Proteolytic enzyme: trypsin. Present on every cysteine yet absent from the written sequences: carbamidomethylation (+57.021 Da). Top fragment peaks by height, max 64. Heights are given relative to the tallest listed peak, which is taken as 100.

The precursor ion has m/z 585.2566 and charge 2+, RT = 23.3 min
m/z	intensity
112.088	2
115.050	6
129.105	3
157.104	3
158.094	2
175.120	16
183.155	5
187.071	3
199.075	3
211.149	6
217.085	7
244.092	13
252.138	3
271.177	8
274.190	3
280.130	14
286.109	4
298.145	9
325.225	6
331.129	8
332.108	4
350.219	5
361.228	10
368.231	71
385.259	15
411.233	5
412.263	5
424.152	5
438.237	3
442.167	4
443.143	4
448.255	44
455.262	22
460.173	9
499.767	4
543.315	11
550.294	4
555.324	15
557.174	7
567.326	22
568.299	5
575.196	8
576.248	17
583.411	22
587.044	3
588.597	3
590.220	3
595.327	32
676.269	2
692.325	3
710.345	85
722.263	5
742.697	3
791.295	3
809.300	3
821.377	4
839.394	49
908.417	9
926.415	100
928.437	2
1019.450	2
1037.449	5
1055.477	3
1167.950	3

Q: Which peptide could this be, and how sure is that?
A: GGESEDFSSVR
Match confidence: 0.99

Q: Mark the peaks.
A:
175.120 y1
274.190 y2
361.228 y3
448.255 y4
595.327 y5
710.345 y6
839.394 y7
926.415 y8
1055.477 y9
115.050 b2
244.092 b3
331.129 b4
460.173 b5
575.196 b6
722.263 b7
809.300 b8
158.094 y1-NH3
692.325 y6-H2O
821.377 y7-H2O
908.417 y8-H2O
1037.449 y9-H2O
442.167 b5-H2O
557.174 b6-H2O
791.295 b8-H2O
576.248 precursor-H2O^2
187.071 internal-GE
217.085 internal-ES
332.108 internal-SED
112.088 immonium R-NH3

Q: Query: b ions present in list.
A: b2, b3, b4, b5, b6, b7 and b8.

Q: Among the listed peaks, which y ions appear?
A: y1, y2, y3, y4, y5, y6, y7, y8 and y9.